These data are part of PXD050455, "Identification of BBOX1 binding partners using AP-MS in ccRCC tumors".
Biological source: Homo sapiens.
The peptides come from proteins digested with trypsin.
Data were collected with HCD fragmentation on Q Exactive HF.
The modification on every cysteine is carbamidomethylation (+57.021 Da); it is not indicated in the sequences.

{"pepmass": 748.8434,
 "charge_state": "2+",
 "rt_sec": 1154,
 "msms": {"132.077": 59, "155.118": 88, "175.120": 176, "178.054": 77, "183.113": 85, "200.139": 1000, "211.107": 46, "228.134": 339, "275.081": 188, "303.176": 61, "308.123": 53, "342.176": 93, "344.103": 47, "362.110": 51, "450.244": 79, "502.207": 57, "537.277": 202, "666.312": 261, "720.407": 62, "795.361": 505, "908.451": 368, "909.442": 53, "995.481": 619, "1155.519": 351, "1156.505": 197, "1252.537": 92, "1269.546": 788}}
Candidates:
- NINCSIEESFQR (99%)
PTMs: only the fixed ones; Calculated mass: 1495.6725 Da; Mass error: -0.2 ppm; Share of listed intensity explained: 89%; Bond coverage: 10 of 11; Taxon: Homo sapiens; Neutral mass: 1495.672 Da; Order not fixed by the main ion series: N1-I2
Ions assigned: 175.120: y1, 200.139: a2, 211.107: b2-NH3, 228.134: b2, 275.081: internal-NC, 303.176: y2, 342.176: b3, 344.103: internal-NCS-H2O, 362.110: internal-NCS, 450.244: y3, 502.207: b4, 537.277: y4, 666.312: y5, 795.361: y6, 908.451: y7, 995.481: y8, 1155.519: y9, 1252.537: y10-NH3, 1269.546: y10